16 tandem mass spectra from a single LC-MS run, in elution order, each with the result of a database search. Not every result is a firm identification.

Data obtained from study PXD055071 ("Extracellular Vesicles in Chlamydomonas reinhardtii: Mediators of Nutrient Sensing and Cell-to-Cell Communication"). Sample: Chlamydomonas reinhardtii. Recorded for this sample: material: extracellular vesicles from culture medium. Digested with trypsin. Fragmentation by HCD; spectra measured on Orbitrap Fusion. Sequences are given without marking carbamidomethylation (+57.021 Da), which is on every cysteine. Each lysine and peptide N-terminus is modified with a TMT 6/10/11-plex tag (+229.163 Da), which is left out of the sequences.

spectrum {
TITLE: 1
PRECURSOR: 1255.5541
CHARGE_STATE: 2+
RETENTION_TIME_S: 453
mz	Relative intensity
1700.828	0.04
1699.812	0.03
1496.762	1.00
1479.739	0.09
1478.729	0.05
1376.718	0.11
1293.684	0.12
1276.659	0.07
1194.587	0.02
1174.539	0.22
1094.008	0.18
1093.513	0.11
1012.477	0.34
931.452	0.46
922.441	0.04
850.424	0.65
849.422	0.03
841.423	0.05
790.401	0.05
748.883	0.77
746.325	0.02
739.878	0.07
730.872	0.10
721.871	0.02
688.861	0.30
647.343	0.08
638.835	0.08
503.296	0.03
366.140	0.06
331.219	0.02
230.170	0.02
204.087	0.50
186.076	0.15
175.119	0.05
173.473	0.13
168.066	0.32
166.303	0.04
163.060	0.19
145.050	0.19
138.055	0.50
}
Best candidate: TN[Glycan:HexNAc2Hex5]MTNTVQR
Confidence in the match: fairly confident, 90%
Other candidates: -
Backbone bonds with an ion: 4 of 8; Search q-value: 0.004; Order taken from the database: M3-N5, T6-Q8
Interpreted peaks: 1496.76 Y1; 748.88 Y1++; 850.42 Y2++; 138.06 ox HexNAc fragment; 204.09 ox HexNAc; 931.45 Y3++; 1012.48 Y4++; 168.07 ox HexNAc-2H2O; 1094.01 Y5++ iso1; 186.08 ox HexNAc-H2O; 1293.68 Y0; 1093.51 Y5++; 647.34 Y0++; 366.14 ox HexHexNAc; 175.12 y1; 1700.83 Y2 iso1; 1699.81 Y2; 503.30 y4; 849.42 y7; 331.22 b1; 230.17 cleaved tag

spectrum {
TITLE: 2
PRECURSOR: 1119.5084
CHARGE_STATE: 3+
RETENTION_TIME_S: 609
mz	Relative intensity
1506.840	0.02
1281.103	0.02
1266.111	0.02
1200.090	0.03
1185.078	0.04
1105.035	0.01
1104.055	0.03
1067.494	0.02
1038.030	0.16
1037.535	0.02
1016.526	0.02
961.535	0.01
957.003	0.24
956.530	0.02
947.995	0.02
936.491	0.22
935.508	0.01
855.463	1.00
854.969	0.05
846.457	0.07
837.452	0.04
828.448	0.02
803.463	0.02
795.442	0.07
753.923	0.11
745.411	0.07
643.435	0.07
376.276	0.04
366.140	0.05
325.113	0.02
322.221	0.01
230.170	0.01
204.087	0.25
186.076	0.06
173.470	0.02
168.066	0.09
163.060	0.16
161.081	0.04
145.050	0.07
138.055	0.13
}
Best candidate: TTNGTCPGIK plus an N-glycan near 1849 Da; its composition is open, taking the precursor as the M+1 isotope peak
Confidence in the match: fairly confident, 90%
Other candidates: -
Interpreted peaks: 855.46 Y1++; 204.09 ox HexNAc; 957.00 Y2++; 1038.03 Y3++; 138.06 ox HexNAc fragment; 753.92 Y0++; 168.07 ox HexNAc-2H2O; 643.44 y4; 186.08 ox HexNAc-H2O; 366.14 ox HexHexNAc; 376.28 y1; 1200.09 Y5++; 1506.84 Y0; 803.46 y5; 230.17 cleaved tag; 322.22 y4++; 961.54 y7

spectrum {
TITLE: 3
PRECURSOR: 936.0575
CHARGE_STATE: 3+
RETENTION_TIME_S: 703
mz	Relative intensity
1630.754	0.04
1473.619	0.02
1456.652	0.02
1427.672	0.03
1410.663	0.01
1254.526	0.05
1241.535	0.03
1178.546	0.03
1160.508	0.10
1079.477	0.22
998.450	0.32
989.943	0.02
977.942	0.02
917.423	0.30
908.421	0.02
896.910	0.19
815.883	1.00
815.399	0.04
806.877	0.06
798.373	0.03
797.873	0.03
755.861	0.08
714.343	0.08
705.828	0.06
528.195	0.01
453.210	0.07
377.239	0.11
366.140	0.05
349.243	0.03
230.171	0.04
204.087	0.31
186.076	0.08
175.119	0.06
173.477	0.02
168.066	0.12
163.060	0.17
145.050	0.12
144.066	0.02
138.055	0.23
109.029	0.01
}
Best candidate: FPN[Glycan:HexNAc2Hex6]GTNDYDR
Confidence in the match: fairly confident, 90%
Other candidates: -
Backbone bonds with an ion: 3 of 9; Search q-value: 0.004; Order taken from the database: P2-D7, Y8-D9
Interpreted peaks: 815.88 Y1++; 998.45 Y3++; 204.09 ox HexNAc; 917.42 Y2++; 138.06 ox HexNAc fragment; 1079.48 Y4++; 168.07 ox HexNAc-2H2O; 377.24 b1; 1160.51 Y5++; 714.34 Y0++; 186.08 ox HexNAc-H2O; 453.21 y3; 175.12 y1; 366.14 ox HexHexNAc; 230.17 cleaved tag; 1630.75 Y1; 349.24 a1; 1427.67 Y0; 144.07 ox HexNAc fragment; 528.20 ox Hex2HexNAc

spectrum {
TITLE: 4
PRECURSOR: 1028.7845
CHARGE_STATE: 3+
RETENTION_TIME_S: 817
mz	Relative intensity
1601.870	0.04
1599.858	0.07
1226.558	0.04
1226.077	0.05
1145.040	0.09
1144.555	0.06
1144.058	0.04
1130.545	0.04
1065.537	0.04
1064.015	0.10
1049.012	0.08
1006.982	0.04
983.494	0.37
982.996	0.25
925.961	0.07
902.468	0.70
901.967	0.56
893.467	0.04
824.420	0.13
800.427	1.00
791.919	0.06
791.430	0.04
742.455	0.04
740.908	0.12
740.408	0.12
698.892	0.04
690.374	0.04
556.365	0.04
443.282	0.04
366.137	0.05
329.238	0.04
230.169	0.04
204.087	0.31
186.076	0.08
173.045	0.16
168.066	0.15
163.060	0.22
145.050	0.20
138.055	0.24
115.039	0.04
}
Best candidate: VNIWASHANR carrying about 1687 Da of N-glycan of unsettled composition, taking the precursor as the M+1 isotope peak
Confidence in the match: fairly confident, 90%
Other candidates: -
Interpreted peaks: 800.43 Y1++; 902.47 Y2++ iso1; 901.97 Y2++; 983.49 Y3++ iso1; 204.09 ox HexNAc; 983.00 Y3++; 138.06 ox HexNAc fragment; 168.07 ox HexNAc-2H2O; 1064.02 Y4++; 1145.04 Y5++; 186.08 ox HexNAc-H2O; 1599.86 Y1; 366.14 ox HexHexNAc; 329.24 b1; 742.46 b4; 443.28 b2; 698.89 Y0++; 556.37 b3; 230.17 cleaved tag

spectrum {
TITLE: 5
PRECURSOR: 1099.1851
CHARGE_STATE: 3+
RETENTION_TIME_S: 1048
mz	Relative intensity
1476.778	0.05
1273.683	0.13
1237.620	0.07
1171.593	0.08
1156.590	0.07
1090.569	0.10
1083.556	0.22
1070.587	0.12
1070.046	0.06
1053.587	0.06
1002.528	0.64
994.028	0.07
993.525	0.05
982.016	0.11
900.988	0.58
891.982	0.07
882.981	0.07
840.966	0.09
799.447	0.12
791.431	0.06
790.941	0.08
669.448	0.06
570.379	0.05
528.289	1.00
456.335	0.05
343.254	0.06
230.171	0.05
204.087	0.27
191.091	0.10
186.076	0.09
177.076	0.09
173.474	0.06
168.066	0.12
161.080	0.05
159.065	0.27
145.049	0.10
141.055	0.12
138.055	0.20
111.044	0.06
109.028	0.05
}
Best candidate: LLNVNATDPQQR, glycosylated (about 1696 Da of glycan, composition uncertain), taking the precursor as the M+2 isotope peak
Confidence in the match: fairly confident, 90%
Other candidates: -
Interpreted peaks: 528.29 y4; 1002.53 Y2++; 900.99 Y1++; 204.09 ox HexNAc; 1083.56 Y3++; 138.06 ox HexNAc fragment; 168.07 ox HexNAc-2H2O; 799.45 Y0++; 1070.59 b8; 186.08 ox HexNAc-H2O; 1237.62 y11-H2O; 669.45 b4; 1053.59 b8-NH3; 343.25 b1; 456.34 b2; 230.17 cleaved tag; 570.38 b3

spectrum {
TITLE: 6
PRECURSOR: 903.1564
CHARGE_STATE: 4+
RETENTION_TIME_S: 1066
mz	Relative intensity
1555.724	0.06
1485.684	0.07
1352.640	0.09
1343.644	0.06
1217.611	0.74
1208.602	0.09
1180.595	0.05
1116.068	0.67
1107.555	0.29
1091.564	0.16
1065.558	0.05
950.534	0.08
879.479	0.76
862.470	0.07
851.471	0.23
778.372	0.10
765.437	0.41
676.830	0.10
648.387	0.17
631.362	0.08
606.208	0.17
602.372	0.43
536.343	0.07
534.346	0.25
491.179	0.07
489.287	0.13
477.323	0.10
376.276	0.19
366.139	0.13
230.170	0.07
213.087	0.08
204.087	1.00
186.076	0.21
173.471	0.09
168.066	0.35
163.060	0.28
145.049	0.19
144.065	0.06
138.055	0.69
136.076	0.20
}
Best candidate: GTTLYNPDYDDVN[Glycan:HexNAc2Hex6]GTK
Confidence in the match: fairly confident, 90%
Other candidates: -
Backbone bonds with an ion: 9 of 15; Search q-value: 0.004; Order taken from the database: G1-T3, P7-D8, Y9-V12
Interpreted peaks: 204.09 ox HexNAc; 879.48 b6; 1217.61 Y1++; 138.06 ox HexNAc fragment; 1116.07 Y0++; 602.37 b4; 765.44 b5; 168.07 ox HexNAc-2H2O; 534.35 y3; 186.08 ox HexNAc-H2O; 136.08 immonium Y; 376.28 y1; 648.39 y4; 606.21 internal-PDYDD; 1091.56 b8; 489.29 b3; 366.14 ox HexHexNAc; 676.83 y10++; 477.32 y2; 1352.64 y10; 631.36 y4-NH3; 213.09 internal-PD; 230.17 cleaved tag; 491.18 internal-PDYD; 144.07 ox HexNAc fragment

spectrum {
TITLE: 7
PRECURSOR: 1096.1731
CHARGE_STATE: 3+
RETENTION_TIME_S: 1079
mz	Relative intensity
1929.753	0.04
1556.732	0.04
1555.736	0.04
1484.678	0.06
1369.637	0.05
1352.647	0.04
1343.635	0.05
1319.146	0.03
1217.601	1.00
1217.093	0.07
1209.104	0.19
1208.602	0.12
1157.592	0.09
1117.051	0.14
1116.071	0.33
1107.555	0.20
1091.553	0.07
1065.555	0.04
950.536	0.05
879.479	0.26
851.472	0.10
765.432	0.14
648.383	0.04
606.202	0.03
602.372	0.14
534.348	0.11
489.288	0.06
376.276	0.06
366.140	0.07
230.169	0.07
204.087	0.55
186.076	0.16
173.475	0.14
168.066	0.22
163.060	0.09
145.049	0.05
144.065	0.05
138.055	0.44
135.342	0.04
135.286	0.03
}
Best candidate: GTTLYNPDYDDVN[Glycan:HexNAc2Hex4]GTK picked at isotope +1
Confidence in the match: fairly confident, 90%
Other candidates: -
Backbone bonds with an ion: 10 of 15; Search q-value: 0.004; Order taken from the database: G1-T3, P7-D8, Y9-D10, G14-T15
Interpreted peaks: 1217.60 Y1++; 204.09 ox HexNAc; 138.06 ox HexNAc fragment; 1116.07 Y0++; 879.48 b6; 168.07 ox HexNAc-2H2O; 186.08 ox HexNAc-H2O; 765.43 b5; 602.37 b4; 534.35 y3; 1091.55 b8; 230.17 cleaved tag; 366.14 ox HexHexNAc; 1484.68 b11; 376.28 y1; 489.29 b3; 144.07 ox HexNAc fragment; 1369.64 b10; 1352.65 y10; 648.38 y4; 606.20 internal-PDYDD; 1319.15 Y2++

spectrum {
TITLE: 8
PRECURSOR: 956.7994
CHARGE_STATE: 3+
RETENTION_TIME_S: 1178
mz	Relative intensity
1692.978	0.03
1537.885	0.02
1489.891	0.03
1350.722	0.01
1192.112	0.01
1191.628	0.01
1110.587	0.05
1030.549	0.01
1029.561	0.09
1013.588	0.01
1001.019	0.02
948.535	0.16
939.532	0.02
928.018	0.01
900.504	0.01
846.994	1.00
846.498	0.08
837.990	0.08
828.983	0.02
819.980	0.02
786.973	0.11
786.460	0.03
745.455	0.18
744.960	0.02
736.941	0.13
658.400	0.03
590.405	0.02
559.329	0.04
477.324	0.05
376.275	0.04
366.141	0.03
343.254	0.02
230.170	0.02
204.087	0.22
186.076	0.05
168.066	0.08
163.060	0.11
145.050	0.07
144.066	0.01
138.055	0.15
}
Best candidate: LSEVQN[Glycan:HexNAc2Hex6]LTK
Confidence in the match: fairly confident, 90%
Other candidates: -
Backbone bonds with an ion: 7 of 8; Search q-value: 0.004; Order taken from the database: S2-E3
Interpreted peaks: 846.99 Y1++; 204.09 ox HexNAc; 745.46 Y0++; 948.54 Y2++; 138.06 ox HexNAc fragment; 1029.56 Y3++; 168.07 ox HexNAc-2H2O; 186.08 ox HexNAc-H2O; 477.32 y2; 1110.59 Y4++; 376.28 y1; 559.33 b3; 786.46 b5; 366.14 ox HexHexNAc; 658.40 b4; 1692.98 Y1; 1489.89 Y0; 230.17 cleaved tag; 343.25 b1; 590.41 y3; 1013.59 b7; 144.07 ox HexNAc fragment; 1191.63 Y5++; 900.50 b6

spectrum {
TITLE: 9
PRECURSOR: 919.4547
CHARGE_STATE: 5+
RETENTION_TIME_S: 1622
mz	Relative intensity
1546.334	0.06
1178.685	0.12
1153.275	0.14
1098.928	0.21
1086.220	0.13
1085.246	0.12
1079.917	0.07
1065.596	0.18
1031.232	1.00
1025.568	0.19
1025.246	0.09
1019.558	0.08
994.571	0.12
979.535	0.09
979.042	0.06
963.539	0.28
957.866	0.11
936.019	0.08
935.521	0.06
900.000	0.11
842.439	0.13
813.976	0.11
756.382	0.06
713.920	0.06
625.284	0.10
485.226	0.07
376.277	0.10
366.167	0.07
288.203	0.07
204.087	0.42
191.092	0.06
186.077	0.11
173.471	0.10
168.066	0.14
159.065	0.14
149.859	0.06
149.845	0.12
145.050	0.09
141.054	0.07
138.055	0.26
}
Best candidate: LLSAGNFSAGDTVNIKPEQAELR, glycosylated (about 1705 Da of glycan, composition uncertain)
Confidence in the match: fairly confident, 90%
Other candidates: -
Interpreted peaks: 1031.23 Y1+++; 204.09 ox HexNAc; 963.54 Y0+++; 138.06 ox HexNAc fragment; 1098.93 Y2+++; 168.07 ox HexNAc-2H2O; 842.44 y7; 813.98 y12++; 186.08 ox HexNAc-H2O; 900.00 y14++; 936.02 y15++ iso1; 1019.56 b8; 288.20 y2; 713.92 y10++; 1546.33 Y1++; 935.52 y15++; 979.04 y16++

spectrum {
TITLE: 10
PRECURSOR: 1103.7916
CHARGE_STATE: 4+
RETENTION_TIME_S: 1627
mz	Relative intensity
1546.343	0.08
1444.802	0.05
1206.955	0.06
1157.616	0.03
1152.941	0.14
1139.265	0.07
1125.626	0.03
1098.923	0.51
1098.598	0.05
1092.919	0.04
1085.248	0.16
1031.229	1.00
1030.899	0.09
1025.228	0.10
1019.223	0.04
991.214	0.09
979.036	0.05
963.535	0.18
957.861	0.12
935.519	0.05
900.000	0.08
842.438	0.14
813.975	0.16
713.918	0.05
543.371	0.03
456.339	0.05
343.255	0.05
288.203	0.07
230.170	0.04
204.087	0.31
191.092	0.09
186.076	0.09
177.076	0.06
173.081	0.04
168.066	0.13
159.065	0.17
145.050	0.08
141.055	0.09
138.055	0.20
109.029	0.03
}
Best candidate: not identified

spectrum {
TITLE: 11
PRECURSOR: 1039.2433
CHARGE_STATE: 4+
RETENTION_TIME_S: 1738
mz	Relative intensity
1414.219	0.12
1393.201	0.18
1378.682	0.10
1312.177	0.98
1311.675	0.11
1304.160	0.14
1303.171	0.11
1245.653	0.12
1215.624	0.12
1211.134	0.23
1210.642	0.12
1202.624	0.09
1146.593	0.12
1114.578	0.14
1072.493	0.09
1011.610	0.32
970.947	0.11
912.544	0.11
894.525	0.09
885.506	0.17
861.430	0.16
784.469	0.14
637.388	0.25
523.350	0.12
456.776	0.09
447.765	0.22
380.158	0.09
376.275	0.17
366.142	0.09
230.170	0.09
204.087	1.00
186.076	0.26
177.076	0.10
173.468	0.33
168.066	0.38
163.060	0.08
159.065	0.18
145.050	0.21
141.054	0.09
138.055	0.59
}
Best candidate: no confident match

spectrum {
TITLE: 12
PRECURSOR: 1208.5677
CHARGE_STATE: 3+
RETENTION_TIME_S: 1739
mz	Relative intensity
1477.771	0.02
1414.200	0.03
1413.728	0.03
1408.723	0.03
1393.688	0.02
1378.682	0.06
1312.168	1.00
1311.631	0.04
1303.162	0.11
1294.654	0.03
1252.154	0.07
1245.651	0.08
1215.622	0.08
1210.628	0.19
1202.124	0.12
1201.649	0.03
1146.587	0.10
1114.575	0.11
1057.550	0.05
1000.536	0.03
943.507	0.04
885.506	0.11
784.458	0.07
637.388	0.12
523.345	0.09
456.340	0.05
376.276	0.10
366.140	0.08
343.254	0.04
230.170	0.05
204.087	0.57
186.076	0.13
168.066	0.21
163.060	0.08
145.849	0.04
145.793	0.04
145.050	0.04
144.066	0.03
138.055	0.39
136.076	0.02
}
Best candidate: unknown

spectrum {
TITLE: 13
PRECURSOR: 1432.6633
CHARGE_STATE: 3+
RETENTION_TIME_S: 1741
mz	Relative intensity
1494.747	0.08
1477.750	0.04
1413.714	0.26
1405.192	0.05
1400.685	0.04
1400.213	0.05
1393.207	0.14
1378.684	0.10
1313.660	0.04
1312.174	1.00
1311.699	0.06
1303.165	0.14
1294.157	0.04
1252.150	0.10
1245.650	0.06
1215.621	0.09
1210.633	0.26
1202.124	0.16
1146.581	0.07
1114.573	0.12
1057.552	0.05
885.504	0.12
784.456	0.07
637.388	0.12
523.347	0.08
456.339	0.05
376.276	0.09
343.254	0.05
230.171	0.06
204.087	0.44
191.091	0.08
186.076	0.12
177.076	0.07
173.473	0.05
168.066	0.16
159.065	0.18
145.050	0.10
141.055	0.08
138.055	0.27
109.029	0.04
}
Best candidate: LLGNNSDVYTGGDTFNFK carrying about 1874 Da of N-glycan of unsettled composition, taking the precursor as the M+2 isotope peak
Confidence in the match: fairly confident, 90%
Other candidates: -
Interpreted peaks: 1312.17 Y1++; 204.09 ox HexNAc; 138.06 ox HexNAc fragment; 1413.71 Y2++; 1210.63 Y0++; 168.07 ox HexNAc-2H2O; 885.50 y5; 1114.57 y8; 637.39 y3; 186.08 ox HexNAc-H2O; 1378.68 y10; 1215.62 y9; 376.28 y1; 523.35 y2; 1494.75 Y3++; 784.46 y4; 230.17 cleaved tag; 1057.55 y7; 343.25 b1; 456.34 b2; 1477.75 y11

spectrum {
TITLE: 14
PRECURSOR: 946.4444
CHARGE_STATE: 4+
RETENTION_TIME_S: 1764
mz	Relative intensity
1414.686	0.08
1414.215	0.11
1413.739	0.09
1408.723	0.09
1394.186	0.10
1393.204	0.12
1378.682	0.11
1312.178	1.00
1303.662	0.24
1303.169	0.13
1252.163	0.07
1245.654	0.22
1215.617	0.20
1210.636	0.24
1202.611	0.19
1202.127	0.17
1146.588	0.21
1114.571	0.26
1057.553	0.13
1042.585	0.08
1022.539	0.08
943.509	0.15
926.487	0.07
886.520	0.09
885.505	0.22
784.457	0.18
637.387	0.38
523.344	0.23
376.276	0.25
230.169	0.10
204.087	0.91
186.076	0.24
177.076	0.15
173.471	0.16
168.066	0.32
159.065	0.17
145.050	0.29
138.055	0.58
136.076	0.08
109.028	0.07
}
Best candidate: LLGN[Glycan:HexNAc2Hex5Fuc1]NSDVYTGGDTFNFK
Confidence in the match: fairly confident, 90%
Other candidates: -
Backbone bonds with an ion: 10 of 17; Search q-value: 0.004; Order taken from the database: L1-D7, G12-D13
Interpreted peaks: 1312.18 Y1++; 204.09 ox HexNAc; 138.06 ox HexNAc fragment; 637.39 y3; 168.07 ox HexNAc-2H2O; 1114.57 y8; 376.28 y1; 1210.64 Y0++; 186.08 ox HexNAc-H2O; 523.34 y2; 885.51 y5; 1215.62 y9; 784.46 y4; 943.51 b7; 1057.55 y7; 1378.68 y10; 230.17 cleaved tag; 136.08 immonium Y; 926.49 b7-NH3

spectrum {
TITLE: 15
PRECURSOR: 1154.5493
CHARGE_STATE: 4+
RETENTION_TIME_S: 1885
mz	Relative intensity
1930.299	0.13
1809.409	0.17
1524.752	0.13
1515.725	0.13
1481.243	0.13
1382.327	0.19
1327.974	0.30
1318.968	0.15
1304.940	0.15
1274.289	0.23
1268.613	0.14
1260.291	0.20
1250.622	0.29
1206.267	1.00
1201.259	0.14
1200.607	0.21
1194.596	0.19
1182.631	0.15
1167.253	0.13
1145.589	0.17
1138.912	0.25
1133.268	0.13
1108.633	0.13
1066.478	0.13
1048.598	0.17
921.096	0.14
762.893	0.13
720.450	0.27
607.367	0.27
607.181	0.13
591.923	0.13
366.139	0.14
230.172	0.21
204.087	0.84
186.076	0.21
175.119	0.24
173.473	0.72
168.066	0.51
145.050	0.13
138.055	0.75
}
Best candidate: TYLIGGVDANYADYIKFPNGTNDYDR plus an N-glycan near 1200 Da; its composition is open, taking the precursor as the M+1 isotope peak
Confidence in the match: fairly confident, 90%
Other candidates: -
Interpreted peaks: 1206.27 Y1+++; 204.09 ox HexNAc; 138.06 ox HexNAc fragment; 168.07 ox HexNAc-2H2O; 1327.97 Y3+++; 720.45 b4; 607.37 b3; 175.12 y1; 186.08 ox HexNAc-H2O; 230.17 cleaved tag; 1048.60 b8; 366.14 ox HexHexNAc; 1481.24 b23++

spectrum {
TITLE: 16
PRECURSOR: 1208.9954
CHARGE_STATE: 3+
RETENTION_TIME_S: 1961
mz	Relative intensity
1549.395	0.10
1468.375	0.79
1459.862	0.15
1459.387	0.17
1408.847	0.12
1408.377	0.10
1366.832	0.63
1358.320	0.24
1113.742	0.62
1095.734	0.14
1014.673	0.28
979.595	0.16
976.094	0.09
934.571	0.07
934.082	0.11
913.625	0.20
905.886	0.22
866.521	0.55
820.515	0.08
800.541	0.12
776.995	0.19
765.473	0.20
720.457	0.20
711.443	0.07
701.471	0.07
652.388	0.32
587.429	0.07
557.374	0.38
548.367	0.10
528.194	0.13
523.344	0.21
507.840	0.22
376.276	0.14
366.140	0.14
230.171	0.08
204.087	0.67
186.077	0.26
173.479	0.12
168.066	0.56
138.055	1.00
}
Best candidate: KNVITVPTQISN[Glycan:HexNAc2Hex3]ITIEFK
Confidence in the match: fairly confident, 90%
Other candidates: -
Backbone bonds with an ion: 14 of 17; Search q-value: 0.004; Order taken from the database: P7-Q9, N12-I13
Interpreted peaks: 138.06 ox HexNAc fragment; 1468.38 Y1++; 204.09 ox HexNAc; 1366.83 Y0++; 1113.74 b6; 168.07 ox HexNAc-2H2O; 866.52 y5; 557.37 b6++; 652.39 y3; 1014.67 b5; 186.08 ox HexNAc-H2O; 507.84 b5++; 523.34 y2; 765.47 y4; 720.46 b9++; 913.63 b4; 777.00 b10++; 1095.73 b6-H2O; 376.28 y1; 366.14 ox HexHexNAc; 528.19 ox Hex2HexNAc; 800.54 b3; 934.08 b13++; 548.37 b6-H2O++; 976.09 b14-NH3++; 820.52 b11++; 230.17 cleaved tag; 701.47 b2; 587.43 b1; 711.44 b9-H2O++